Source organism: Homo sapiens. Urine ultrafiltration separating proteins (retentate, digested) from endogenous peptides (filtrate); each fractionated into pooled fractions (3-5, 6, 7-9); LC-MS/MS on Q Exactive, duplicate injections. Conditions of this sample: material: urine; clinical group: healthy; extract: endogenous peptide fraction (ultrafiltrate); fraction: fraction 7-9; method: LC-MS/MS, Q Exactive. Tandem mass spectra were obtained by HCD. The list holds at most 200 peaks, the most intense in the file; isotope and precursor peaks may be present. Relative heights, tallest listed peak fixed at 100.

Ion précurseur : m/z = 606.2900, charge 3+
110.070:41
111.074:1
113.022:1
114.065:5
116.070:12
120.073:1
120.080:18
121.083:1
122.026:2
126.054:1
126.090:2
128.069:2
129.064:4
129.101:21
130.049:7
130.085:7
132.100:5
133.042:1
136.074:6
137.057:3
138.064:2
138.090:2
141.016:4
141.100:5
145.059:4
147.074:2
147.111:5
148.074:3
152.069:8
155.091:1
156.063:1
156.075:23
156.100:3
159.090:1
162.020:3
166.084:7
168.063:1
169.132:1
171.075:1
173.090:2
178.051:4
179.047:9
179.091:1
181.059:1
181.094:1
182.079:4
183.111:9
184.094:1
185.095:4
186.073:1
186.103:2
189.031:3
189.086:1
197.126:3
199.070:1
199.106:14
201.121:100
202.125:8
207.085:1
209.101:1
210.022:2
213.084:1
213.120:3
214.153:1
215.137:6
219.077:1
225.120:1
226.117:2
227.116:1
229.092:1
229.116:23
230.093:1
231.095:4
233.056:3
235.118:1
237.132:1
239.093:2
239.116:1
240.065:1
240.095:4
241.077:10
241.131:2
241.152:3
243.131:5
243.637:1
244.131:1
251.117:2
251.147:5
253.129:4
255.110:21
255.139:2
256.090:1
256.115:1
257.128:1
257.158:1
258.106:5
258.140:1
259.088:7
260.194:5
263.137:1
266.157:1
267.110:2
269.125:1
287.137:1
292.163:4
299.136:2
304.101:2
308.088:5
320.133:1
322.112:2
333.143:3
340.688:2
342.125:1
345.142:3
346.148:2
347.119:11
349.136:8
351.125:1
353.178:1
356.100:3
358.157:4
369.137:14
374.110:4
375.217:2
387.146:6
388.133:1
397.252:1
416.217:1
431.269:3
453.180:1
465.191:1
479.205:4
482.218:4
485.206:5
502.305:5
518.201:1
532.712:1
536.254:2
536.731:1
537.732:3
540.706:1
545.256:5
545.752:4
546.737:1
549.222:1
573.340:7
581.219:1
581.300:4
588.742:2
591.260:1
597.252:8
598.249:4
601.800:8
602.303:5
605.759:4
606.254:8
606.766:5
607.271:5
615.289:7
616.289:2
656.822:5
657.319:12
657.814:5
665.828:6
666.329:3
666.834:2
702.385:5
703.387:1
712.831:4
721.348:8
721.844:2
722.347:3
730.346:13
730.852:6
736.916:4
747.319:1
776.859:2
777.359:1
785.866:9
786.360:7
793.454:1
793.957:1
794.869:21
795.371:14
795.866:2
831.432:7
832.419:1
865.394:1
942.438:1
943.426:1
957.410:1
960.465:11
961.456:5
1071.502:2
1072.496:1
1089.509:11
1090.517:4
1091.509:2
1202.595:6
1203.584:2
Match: DLEEQLEEEEAARQK [0.99]
Modifications: none
Mass error: -0.3 ppm
Cleavages seen: 13 of 14
Protein match: Myosin-11 (MYH11, P35749)
Protein positions: 954-968
Taxon: Homo sapiens
Precursor neutral mass: 1815.848 Da
Residues the ladder does not order: D1-L2
Identified fragments:
m/z 129.101: y1-H2O
m/z 130.085: y1-NH3
m/z 138.090: y2^2+
m/z 147.111: y1
m/z 201.121: a2
m/z 202.125: a2 isotope
m/z 215.137: int. LE-CO
m/z 225.120: int. LE-H2O
m/z 229.116: b2
m/z 231.095: int. EE-CO
m/z 240.095: int. EQ-H2O
m/z 243.131: int. LE
m/z 257.158: y2-H2O
m/z 258.106: int. EQ
m/z 258.140: y2-NH3
m/z 259.088: int. EE
m/z 358.157: b3
m/z 369.137: int. EEQ-H2O
m/z 387.146: int. EEQ
m/z 388.133: int. EEE
m/z 416.217: y7^2+
m/z 431.269: y3
m/z 502.305: y4
m/z 536.254: y9-H2O^2+
m/z 545.256: y9^2+
m/z 573.340: y5
m/z 597.252: b5-H2O
m/z 601.800: y10^2+
m/z 602.303: y10^2+ isotope
m/z 656.822: y11-H2O^2+
m/z 657.319: y11-NH3^2+
m/z 665.828: y11^2+
m/z 666.329: y11^2+ isotope
m/z 666.834: y11^2+ 2nd isotope
m/z 702.385: y6
m/z 703.387: y6 isotope
m/z 721.348: y12-H2O^2+
m/z 721.844: y12-H2O^2+ isotope
m/z 722.347: y12-H2O^2+ 2nd isotope
m/z 730.346: y12^2+
m/z 730.852: y12^2+ isotope
m/z 785.866: y13-H2O^2+
m/z 794.869: y13^2+
m/z 795.371: y13^2+ isotope
m/z 795.866: y13^2+ 2nd isotope
m/z 831.432: y7
m/z 960.465: y8
m/z 1071.502: y9-H2O
m/z 1089.509: y9
m/z 1090.517: y9 isotope
m/z 1202.595: y10